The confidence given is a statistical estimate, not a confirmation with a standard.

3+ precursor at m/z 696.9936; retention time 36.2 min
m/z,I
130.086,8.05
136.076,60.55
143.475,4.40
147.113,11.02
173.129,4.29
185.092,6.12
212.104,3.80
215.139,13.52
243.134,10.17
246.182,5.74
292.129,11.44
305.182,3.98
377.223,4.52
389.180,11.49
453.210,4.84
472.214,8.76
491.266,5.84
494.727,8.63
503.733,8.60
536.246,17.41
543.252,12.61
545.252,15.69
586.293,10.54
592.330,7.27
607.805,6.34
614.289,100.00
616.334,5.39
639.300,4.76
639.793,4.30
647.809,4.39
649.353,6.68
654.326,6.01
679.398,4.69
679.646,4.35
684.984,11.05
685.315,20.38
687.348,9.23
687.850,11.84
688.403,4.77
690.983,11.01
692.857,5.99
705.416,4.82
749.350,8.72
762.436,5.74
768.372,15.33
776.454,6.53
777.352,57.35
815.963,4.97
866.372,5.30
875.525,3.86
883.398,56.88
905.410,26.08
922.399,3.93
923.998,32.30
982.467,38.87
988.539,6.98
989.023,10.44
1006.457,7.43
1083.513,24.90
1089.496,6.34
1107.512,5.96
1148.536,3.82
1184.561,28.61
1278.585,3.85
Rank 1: READAAYQTTVDNYNMVK, probability 99%
Mods: none
Molecular formula: C88H137N25O32S
Monoisotopic mass: 2087.9582 Da
Mass error: +0.4 ppm
Backbone bonds with an ion: 14 of 17
Observed mass: 2087.959 Da
Order taken from the database: R1-D4
Explained peaks:
m/z 614.289: b6
m/z 136.076: imm Y
m/z 777.352: b7
m/z 883.398: y7
m/z 982.467: y8
m/z 1184.561: y10
m/z 905.410: b8
m/z 1083.513: y9
m/z 545.252: b10-H2O^2
m/z 768.372: y6
m/z 543.252: b5
m/z 389.180: b7^2
m/z 292.129: internal-YQ
m/z 147.113: y1
m/z 690.983: prec-H2O^3
m/z 586.293: a6
m/z 472.214: b4
m/z 494.727: b9-H2O^2
m/z 503.733: b9^2
m/z 130.086: y1-NH3
m/z 1006.457: b9
m/z 1089.496: b10-H2O
m/z 654.326: y5
m/z 1107.512: b10
m/z 491.266: y4
m/z 246.182: y2
m/z 866.372: y7-NH3
m/z 453.210: b8^2
m/z 377.223: y3
m/z 647.809: y11-H2O^2
m/z 922.399: b16^2

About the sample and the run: Organism of origin: Caenorhabditis elegans. Sample details: treatment: BS3 cross-linking; dose: 0.5 mM BS3; extract: in-gel trypsin digest of cross-linked bands. Proteolysis was carried out with trypsin. The spectra were recorded on Orbitrap Ascend.